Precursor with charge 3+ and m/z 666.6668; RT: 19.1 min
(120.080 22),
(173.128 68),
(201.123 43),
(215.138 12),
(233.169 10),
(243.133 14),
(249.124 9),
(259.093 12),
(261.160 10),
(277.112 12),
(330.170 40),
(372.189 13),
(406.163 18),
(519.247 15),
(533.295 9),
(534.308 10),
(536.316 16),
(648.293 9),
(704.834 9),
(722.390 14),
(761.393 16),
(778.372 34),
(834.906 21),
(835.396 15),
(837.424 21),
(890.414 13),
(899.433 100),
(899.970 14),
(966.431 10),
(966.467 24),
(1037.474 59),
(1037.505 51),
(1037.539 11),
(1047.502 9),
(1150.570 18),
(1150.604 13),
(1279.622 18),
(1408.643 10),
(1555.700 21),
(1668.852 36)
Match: SLELFEEIAEDADNFKK
Assignment confidence: very strong, 99%
Other candidates: none close
Precursor mass error: +7.8 ppm
Share of listed intensity explained: 71%
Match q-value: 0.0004
Residues the ladder does not order: S1-L2, A12-D13, N14-K17
Peaks accounted for: 120.08 is imm F, 173.13 is a2, 201.12 is b2, 215.14 is int LE-28, 243.13 is int LE, 259.09 is int EE, 261.16 is int LF, 330.17 is b3, 406.16 is int FEE, 519.25 is y9^2, 536.32 is y4, 704.83 is y12^2, 722.39 is y6, 778.37 is y13^2, 834.91 is y14^2, 837.42 is y7, 890.41 is y15-18^2, 899.43 is y15^2, 966.47 is y8, 1037.51 is y9, 1150.57 is y10, 1279.62 is y11, 1408.64 is y12, 1555.70 is y13

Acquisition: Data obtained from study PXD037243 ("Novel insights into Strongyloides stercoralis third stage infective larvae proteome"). The biological source of the sample is Strongyloides stercoralis. Sample details: material: infective third-stage larvae (iL3); time: 3 days agar plate culture; extract: RapiGest SF in TEAB lysate, tryptic digest. Cleavage enzyme: trypsin. Measurements were performed with TripleTOF 5600 as the instrument.